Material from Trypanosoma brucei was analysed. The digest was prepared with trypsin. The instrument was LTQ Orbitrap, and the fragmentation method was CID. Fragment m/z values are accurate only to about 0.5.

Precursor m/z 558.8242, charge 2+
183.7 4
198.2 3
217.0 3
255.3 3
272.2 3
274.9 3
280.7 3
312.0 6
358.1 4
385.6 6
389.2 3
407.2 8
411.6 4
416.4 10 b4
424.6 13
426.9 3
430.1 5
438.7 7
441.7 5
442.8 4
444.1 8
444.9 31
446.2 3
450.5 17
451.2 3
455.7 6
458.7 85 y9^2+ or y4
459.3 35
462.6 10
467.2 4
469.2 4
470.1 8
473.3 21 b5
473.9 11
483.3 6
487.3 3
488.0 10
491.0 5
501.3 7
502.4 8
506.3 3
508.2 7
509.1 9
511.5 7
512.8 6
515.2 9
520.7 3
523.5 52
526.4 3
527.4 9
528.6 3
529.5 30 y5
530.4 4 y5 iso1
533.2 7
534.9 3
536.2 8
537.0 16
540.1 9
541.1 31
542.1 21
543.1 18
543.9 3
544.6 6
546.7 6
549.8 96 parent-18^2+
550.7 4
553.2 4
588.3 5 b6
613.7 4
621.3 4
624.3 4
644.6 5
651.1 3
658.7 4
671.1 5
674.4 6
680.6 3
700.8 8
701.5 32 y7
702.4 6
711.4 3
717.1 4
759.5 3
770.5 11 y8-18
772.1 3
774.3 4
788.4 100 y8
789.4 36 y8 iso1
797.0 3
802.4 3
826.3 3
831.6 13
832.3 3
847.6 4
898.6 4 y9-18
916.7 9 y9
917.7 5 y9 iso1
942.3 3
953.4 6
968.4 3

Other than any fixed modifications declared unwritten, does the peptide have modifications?
Negative.

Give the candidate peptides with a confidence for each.
* SIKSGDAAIVR	0.99